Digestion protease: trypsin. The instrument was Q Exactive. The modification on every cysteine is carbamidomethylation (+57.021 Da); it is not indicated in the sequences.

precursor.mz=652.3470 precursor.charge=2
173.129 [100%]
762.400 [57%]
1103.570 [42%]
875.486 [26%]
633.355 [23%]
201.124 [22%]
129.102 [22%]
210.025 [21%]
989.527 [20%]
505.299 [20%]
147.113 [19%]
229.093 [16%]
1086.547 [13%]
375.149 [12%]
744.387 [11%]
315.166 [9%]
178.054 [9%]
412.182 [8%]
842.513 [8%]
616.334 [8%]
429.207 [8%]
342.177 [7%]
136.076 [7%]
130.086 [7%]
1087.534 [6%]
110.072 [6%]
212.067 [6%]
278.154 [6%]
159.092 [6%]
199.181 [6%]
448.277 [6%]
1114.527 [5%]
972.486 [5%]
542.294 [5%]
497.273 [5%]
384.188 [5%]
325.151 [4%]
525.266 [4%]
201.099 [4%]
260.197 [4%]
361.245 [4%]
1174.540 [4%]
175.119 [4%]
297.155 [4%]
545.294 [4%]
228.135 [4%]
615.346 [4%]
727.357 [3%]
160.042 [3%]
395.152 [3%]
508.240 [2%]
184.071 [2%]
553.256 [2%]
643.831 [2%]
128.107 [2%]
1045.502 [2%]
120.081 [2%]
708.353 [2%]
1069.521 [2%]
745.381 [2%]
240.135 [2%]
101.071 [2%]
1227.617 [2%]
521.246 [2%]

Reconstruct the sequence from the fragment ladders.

Precursor record: m/z 652.3470 | charge 2+ | neutral mass 1302.679 Da.

y series, reading in from the C-terminus, initial value water plus a proton (19.018):
y1 147.113: +128.095 = K
y2 260.197: +113.084 = L/I
y3 361.245: +101.048 = T
y4 448.277: +87.032 = S
y5 505.299: +57.022 = G
y6 633.355: +128.056 = Q
y7 762.400: +129.045 = E
y8 875.486: +113.086 = L/I
y9 989.527: +114.041 = N
y10 1103.570: +114.043 = N
Taking the last y ion from MH+ leaves 200.12 = maybe L/I + S, or T + V; order not shown

b fragments, read from the N-terminus, starting with one proton (1.007):
b2 201.124: +200.117 = maybe L/I + S, or T + V; order not shown
b3 315.166: +114.042 = N
b4 429.207: +114.041 = N
b5 542.294: +113.087 = L/I

Result: [gap 200.117]NNLEQGSTLK, incomplete where a mass is shown. Leu and Ile weigh the same, so both are written L.

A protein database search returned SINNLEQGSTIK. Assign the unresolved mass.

The gap of 200.117 is SI, calculated 200.116.
Whole peptide: calculated 1302.678 Da, measured 1302.679.

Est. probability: 99%
Peak identities: a2 173.129; y7 762.400; y10 1103.570; y8 875.486; y6 633.355; b2 201.124; y1-H2O 129.102; y9 989.527; y5 505.299; y1 147.113; internal-NN 229.093; y10-NH3 1086.547; y7-H2O 744.387; b3 315.166; b4-NH3 412.182; y6-NH3 616.334; b4 429.207; internal-INN 342.177; y1-NH3 130.086; y4 448.277; b5 542.294; b5-NH3 525.266; internal-NN-CO 201.099; y2 260.197; y3 361.245; b3-H2O 297.155; internal-IN 228.135; y6-H2O 615.346; prec-NH3 2+ 643.831; Imm-Q 101.071